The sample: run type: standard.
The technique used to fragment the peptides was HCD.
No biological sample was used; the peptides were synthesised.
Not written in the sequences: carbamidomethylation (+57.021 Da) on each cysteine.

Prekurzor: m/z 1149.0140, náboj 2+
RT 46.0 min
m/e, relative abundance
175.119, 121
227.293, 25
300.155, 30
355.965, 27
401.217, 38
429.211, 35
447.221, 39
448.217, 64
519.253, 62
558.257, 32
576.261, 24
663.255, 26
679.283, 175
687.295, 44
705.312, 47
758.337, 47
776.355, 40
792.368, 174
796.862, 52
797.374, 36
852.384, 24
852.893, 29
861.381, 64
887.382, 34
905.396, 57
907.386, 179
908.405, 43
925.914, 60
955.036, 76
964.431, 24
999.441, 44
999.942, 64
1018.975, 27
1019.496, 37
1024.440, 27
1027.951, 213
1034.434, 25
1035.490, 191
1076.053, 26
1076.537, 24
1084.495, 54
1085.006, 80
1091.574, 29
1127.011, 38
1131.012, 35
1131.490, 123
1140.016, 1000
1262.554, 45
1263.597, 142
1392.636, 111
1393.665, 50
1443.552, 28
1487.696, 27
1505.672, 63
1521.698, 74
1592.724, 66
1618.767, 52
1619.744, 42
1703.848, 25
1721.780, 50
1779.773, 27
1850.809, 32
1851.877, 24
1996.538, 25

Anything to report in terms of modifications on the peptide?
The answer is no.

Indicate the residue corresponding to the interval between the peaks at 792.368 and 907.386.
The spacing of 115.018 matches aspartate (D), whose residue mass is 115.027.

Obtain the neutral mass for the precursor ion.
Computed: 2296.013 Da. Method: (m/z − 1.00728) × 2.

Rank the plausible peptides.
ELGFEEAEEDIKDICAGTDR 99%

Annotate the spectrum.
175.119 (y1), 300.155 (b3), 429.211 (b4-18), 447.221 (b4), 448.217 (y4), 519.253 (y5), 558.257 (b5-18), 576.261 (b5), 679.283 (y6), 687.295 (b6-18), 705.312 (b6), 758.337 (b7-18), 776.355 (b7), 792.368 (y7), 796.862 (y14^2), 852.384 (y15-18^2), 852.893 (y15-18^2 M+1), 861.381 (y15^2), 887.382 (b8-18), 905.396 (b8), 907.386 (y8), 925.914 (y16^2), 999.441 (y17^2), 999.942 (y17^2 M+1), 1027.951 (y18^2), 1034.434 (b9), 1035.490 (y9), 1084.495 (y19^2), 1085.006 (y19^2 M+1), 1140.016 (p-18^2), 1262.554 (b11), 1263.597 (y11), 1392.636 (y12), 1505.672 (b13), 1521.698 (y13), 1592.724 (y14), 1618.767 (b14), 1721.780 (y15), 1850.809 (y16)

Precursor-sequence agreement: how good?
Compared with the calculated m/z (1149.0155), the error amounts to -1.3 ppm.

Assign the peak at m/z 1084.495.
The peak at m/z 1084.495 is the ion y19^2, which here means the last 19 residues (LGFEEAEEDIKDICAGTDR), charge 2+.